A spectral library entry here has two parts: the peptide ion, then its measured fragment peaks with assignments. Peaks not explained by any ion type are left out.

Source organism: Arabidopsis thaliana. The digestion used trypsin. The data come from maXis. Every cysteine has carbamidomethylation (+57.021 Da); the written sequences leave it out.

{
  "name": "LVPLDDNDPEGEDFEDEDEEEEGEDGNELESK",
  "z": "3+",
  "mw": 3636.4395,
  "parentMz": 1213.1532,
  "mz": [234.144, 363.185, 423.300, 476.274, 605.314, 653.353, 723.795, 776.375, 854.845, 882.423, 891.405, 976.872, 1020.442, 1077.470, 1108.504, 1206.513, 1207.162, 1265.464, 1294.584, 1335.554, 1378.513, 1409.595, 1464.597, 1685.719],
  "int": [36, 42, 19, 56, 22, 16, 15, 32, 13, 83, 57, 27, 19, 100, 16, 18, 36, 14, 28, 29, 44, 28, 18, 28],
  "ion": ["y2", "y3", "b4", "y4", "y5", "b6", "y13-H2O(2+)", "y7", "y15(2+)", "b8", "y8", "y17(2+)", "y9", "y10", "b10", "y11", "precursor-H2O(3+)", "y22(2+)", "b12", "y12", "y24(2+)", "b13", "y13", "b15"]
}
Certainty: 0.99